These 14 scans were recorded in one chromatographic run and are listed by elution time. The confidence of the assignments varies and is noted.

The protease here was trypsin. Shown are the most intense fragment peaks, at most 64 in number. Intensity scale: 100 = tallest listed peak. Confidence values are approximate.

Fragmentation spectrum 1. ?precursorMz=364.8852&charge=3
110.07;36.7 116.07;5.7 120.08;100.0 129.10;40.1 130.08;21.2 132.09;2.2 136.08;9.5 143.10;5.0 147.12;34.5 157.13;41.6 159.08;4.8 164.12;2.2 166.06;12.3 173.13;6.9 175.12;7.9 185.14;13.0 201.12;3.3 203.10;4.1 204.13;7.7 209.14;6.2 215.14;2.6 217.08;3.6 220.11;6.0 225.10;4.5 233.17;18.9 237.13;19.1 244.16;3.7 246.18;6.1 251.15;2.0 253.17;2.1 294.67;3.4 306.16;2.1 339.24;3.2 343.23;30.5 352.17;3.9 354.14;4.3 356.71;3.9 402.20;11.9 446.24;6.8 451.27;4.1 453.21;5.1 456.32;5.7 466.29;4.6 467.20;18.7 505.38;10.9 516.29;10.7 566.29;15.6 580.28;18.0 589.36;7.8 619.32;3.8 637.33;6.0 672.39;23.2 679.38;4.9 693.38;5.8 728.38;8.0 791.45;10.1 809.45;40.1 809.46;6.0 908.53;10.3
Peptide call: AIVHSEIPVK, probability 0.95
Molecular formula: C50H85N13O14 | Mass error: -0.1 ppm | Matched intensity: 31%
Marked peaks: a2 at 157.13, y7 at 809.45, H immonium at 110.07, y3 at 343.23, y6 at 672.39, y8 at 908.53, y7-H2O at 791.45, y2 at 246.18, b6 at 637.33, y4 at 456.32, int. VHSE at 453.21, int. HSE at 354.14, b6-H2O at 619.32

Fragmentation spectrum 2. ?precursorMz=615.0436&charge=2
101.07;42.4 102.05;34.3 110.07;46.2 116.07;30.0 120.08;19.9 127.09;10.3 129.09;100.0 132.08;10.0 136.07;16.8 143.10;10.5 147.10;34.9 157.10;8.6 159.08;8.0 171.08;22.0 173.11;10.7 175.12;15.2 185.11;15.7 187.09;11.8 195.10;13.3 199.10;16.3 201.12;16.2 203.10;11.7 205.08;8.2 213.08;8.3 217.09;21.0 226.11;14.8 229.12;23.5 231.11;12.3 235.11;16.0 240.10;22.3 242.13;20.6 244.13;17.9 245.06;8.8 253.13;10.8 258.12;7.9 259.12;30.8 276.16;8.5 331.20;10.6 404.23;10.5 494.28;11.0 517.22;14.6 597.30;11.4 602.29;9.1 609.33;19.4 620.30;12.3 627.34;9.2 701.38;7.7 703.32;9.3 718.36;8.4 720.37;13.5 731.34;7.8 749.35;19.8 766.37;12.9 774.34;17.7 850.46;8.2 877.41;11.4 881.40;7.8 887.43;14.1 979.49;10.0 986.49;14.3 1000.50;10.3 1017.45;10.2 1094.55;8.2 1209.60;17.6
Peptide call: unknown

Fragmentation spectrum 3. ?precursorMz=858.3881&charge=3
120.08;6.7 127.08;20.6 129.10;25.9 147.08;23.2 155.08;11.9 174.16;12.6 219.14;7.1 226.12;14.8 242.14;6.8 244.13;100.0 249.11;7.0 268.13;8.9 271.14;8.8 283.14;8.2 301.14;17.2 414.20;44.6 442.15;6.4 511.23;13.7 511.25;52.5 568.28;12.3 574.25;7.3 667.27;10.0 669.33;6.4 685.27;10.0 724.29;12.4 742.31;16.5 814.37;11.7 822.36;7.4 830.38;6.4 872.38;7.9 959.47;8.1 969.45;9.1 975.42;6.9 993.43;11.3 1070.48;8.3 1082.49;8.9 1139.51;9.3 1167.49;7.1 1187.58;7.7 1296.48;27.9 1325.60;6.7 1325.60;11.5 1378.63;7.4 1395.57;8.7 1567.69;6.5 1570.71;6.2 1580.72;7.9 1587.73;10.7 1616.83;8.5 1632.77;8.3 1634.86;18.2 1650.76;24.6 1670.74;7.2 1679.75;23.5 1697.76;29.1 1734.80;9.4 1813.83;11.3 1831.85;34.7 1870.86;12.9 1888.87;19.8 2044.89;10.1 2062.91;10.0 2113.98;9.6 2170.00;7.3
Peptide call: none found

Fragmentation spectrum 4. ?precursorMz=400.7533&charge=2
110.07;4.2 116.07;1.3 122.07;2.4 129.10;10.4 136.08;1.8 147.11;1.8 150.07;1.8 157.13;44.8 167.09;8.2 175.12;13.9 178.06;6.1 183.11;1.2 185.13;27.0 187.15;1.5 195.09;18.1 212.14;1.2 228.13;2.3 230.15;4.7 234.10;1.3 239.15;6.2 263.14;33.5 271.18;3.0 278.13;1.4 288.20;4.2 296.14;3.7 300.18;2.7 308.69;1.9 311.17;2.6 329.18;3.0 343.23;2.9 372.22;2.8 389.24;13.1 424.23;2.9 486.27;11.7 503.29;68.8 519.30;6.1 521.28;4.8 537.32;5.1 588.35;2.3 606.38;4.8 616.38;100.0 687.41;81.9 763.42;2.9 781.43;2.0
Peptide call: LAINTIR, probability 0.95
Molecular formula: C35H65N11O10 | Mass error: +0.6 ppm | Matched intensity: 70%
Marked peaks: y5 at 616.38, y6 at 687.41, y4 at 503.29, a2 at 157.13, b2 at 185.13, y1 at 175.12, y4-NH3 at 486.27, y2 at 288.20, y2-NH3 at 271.18, int. INT at 329.18, y3-NH3 at 372.22, y5-NH3^2 at 300.18, int. INT-H2O at 311.17, int. IN at 228.13, y5^2 at 308.69

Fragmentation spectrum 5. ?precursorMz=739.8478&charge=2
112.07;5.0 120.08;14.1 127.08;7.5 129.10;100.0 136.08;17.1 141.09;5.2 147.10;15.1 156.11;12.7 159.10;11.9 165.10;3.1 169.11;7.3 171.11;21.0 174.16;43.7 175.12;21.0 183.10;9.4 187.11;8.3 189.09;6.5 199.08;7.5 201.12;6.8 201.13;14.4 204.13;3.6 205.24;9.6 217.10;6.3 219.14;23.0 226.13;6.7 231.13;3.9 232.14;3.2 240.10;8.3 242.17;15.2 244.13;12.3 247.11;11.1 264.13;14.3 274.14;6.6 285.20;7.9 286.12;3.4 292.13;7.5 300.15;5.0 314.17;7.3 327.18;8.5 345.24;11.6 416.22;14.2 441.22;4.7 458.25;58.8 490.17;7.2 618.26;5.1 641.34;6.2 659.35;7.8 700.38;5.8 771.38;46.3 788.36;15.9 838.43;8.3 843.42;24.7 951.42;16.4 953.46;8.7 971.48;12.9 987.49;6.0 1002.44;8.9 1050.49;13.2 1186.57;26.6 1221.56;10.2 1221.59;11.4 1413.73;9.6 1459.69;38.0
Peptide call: no confident match

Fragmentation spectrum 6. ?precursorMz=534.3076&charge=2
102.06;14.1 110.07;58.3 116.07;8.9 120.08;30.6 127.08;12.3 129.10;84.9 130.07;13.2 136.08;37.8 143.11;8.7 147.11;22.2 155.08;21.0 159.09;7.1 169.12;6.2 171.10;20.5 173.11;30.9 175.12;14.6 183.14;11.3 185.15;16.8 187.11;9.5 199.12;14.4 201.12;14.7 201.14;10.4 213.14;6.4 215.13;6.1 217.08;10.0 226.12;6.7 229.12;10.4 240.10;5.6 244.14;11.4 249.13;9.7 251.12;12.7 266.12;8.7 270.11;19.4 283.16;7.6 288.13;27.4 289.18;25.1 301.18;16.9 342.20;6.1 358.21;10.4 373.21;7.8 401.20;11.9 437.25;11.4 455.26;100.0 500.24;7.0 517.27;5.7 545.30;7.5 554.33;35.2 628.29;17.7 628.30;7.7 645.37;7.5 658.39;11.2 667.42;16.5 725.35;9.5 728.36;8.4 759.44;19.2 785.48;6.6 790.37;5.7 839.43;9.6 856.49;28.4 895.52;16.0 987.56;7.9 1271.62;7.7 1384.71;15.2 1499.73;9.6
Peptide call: ATDLIVPGPGK, probability 0.99
Molecular formula: C48H82N12O15 | Mass error: -1.5 ppm | Matched intensity: 24%
Marked peaks: y5 at 455.26, y6 at 554.33, b2-H2O at 155.08, b3-H2O at 270.11, y3 at 301.18, y7 at 667.42, y9 at 895.52, b4 at 401.20, y4 at 358.21, int. DLI at 342.20

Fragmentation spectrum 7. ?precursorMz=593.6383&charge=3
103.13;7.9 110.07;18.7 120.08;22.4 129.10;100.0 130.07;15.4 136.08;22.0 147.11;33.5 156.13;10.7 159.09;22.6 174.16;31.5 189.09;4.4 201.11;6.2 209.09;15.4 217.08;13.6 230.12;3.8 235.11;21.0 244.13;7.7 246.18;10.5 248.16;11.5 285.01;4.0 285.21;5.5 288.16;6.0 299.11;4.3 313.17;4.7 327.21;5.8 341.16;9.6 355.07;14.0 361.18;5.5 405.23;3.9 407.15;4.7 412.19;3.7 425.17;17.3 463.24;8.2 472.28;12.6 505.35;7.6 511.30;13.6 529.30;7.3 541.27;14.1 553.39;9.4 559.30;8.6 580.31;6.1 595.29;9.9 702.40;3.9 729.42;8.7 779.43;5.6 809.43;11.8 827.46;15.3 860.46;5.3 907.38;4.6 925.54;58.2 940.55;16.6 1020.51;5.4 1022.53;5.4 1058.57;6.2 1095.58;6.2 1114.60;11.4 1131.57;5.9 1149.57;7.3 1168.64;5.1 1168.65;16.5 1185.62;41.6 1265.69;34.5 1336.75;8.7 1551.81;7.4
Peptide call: EPTDAPGWPVKEPEVK, probability 0.90
Molecular formula: C81H123N19O26 | Mass error: +2.5 ppm | Matched intensity: 35%
Marked peaks: y1-H2O at 129.10, y8 at 925.54, y11 at 1265.69, W immonium at 159.09, b4-H2O at 425.17, b2-H2O at 209.09, y4 at 472.28, y2 at 246.18, int. PGW at 341.16, y6 at 729.42, y12 at 1336.75, y10 at 1168.64

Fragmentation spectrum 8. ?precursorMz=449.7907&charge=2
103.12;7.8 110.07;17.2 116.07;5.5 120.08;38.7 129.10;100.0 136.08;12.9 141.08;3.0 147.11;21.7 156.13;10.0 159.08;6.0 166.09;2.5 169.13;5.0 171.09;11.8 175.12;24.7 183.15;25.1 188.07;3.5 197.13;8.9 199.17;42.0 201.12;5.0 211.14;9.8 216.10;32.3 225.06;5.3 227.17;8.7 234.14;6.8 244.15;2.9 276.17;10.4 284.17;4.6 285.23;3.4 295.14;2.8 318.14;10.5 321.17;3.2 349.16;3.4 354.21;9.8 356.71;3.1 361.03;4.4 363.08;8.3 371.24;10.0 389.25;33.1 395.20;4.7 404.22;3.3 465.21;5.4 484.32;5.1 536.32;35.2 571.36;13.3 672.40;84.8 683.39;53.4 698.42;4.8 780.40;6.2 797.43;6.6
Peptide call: LITSLPVR, probability 0.85; anything else, probability 0.15
Molecular formula: C41H75N11O11 | Mass error: +2.3 ppm | Matched intensity: 21%
Marked peaks: y6 at 672.40, y1 at 175.12, y5 at 571.36, y3 at 371.24, y3-NH3 at 354.21, b2 at 227.17, y4 at 484.32
Probably mixed in: TNFFITR [z=2] - y2 at 276.17, y3 at 389.25, y4 at 536.32, y5 at 683.39, y6 at 797.43

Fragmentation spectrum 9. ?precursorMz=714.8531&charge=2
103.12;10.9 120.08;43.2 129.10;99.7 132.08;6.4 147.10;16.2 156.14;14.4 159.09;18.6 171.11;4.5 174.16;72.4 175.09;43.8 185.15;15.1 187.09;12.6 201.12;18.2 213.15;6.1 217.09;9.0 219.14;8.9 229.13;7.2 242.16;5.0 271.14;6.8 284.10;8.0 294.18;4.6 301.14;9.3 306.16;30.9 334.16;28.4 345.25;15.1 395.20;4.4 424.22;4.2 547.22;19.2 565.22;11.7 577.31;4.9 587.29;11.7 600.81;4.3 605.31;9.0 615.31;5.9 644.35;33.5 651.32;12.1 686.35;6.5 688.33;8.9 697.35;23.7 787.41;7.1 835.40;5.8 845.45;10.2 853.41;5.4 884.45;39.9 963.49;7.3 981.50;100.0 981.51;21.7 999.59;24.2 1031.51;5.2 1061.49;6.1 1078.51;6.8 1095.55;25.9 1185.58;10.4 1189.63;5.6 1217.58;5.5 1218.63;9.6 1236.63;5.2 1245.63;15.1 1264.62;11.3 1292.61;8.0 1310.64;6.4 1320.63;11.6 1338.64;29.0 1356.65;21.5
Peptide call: FWNPPTQYTFK, probability 0.95
Molecular formula: C71H93N15O17 | Mass error: +3.0 ppm | Matched intensity: 40%
Marked peaks: y8 at 981.50, y1-H2O at 129.10, F immonium at 120.08, y7 at 884.45, a2 at 306.16, b2 at 334.16, y9 at 1095.55, W immonium at 159.09, int. PPTQYT at 688.33, y8-H2O at 963.49, y6 at 787.41, y9-NH3 at 1078.51, y5 at 686.35, y2 at 294.18, int. PPTQ at 424.22

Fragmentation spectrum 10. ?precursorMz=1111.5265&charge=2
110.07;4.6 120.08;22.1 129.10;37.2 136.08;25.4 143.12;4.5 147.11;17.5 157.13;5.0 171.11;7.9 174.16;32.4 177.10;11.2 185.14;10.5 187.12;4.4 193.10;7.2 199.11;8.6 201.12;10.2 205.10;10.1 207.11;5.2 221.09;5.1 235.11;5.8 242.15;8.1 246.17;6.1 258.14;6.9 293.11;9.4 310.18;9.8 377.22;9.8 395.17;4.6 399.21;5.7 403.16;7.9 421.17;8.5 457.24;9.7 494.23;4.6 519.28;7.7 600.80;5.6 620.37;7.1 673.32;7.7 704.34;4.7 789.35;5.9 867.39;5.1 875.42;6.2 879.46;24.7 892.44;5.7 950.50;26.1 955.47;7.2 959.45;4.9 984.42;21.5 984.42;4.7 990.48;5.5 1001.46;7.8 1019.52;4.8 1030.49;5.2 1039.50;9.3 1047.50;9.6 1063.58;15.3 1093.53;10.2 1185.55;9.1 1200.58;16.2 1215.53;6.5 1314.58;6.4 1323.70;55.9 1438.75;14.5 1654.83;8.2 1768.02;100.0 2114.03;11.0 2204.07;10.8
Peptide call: GFESFSEDPYLAGMATSSVVK, probability 0.90
Molecular formula: C99H148N22O34S | Mass error: +6.1 ppm | Matched intensity: 39%
Marked peaks: y13 at 1323.70, y1-H2O at 129.10, y10 at 950.50, Y immonium at 136.08, y9 at 879.46, F immonium at 120.08, y1 at 147.11, y11 at 1063.58, y14 at 1438.75, a2 at 177.10, b2 at 205.10, b4 at 421.17, y16 at 1654.83, int. LAG at 242.15, b4-H2O at 403.16, y6 at 620.37, y17-H2O^2 at 892.44

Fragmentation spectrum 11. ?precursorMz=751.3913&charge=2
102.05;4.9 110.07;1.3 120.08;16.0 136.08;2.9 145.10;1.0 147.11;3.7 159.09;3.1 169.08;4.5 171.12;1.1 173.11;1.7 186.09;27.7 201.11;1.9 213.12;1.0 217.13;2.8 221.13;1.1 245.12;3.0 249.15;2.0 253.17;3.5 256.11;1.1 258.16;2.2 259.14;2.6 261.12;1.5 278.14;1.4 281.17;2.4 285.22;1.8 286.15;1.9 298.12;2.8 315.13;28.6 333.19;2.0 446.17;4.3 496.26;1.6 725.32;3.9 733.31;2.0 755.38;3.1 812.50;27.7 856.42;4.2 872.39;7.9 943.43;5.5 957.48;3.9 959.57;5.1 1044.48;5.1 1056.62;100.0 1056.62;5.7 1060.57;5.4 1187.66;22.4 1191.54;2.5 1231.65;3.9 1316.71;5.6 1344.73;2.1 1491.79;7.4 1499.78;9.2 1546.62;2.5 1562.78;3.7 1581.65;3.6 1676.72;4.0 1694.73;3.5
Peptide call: no confident match

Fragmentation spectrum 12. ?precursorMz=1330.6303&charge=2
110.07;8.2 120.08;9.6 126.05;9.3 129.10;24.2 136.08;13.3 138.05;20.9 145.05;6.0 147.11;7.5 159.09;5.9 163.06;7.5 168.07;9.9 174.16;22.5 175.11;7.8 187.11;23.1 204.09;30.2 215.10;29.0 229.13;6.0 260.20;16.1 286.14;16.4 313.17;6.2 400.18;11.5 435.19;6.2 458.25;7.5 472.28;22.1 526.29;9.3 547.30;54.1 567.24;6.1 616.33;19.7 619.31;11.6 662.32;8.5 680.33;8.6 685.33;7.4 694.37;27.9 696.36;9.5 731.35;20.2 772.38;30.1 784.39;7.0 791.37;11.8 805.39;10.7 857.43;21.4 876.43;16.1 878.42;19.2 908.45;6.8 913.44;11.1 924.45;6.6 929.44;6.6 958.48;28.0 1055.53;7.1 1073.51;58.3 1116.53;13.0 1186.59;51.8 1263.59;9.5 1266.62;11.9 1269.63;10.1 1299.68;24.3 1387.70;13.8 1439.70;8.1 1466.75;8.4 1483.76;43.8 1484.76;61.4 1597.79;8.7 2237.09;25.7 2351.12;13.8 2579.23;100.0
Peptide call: unassigned

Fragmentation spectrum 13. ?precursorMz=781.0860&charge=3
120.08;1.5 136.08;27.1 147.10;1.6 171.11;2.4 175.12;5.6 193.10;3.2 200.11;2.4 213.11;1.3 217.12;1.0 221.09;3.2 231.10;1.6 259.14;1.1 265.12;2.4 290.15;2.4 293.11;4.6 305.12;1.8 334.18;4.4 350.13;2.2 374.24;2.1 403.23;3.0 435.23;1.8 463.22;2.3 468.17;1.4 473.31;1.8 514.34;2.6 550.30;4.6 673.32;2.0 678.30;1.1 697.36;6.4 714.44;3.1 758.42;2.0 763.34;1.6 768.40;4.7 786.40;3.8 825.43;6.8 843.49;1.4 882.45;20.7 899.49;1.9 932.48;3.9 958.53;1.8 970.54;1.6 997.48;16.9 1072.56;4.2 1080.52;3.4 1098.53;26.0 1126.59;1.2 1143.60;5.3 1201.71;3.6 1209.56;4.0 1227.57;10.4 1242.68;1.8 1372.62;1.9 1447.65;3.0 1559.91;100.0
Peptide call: no reliable match

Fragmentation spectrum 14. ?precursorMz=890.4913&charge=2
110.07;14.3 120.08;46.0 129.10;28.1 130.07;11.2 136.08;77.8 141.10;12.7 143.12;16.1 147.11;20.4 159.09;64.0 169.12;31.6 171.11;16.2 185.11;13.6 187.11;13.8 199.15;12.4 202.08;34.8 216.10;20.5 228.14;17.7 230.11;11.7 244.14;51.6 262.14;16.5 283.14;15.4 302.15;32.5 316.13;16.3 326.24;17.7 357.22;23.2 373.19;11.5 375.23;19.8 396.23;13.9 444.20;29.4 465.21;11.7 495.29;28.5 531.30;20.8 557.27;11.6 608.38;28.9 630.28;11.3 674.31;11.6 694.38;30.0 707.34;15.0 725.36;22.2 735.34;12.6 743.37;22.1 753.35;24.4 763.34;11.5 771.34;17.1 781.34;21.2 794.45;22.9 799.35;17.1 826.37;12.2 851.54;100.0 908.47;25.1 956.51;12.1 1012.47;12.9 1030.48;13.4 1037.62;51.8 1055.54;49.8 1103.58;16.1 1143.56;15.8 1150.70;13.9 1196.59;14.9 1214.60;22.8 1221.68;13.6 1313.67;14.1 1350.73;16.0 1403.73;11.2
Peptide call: SVWEQLWPGQLVLPK, probability 0.70; anything else, probability 0.30
Marked peaks: y8 at 851.54, W immonium at 159.09, y9 at 1037.62, b6-H2O at 725.36, b6 at 743.37, y1 at 147.11, int. PGQ at 283.14, int. PGQL at 396.23, y10 at 1150.70, b2 at 187.11, int. WEQL at 557.27, b3 at 373.19, b5 at 630.28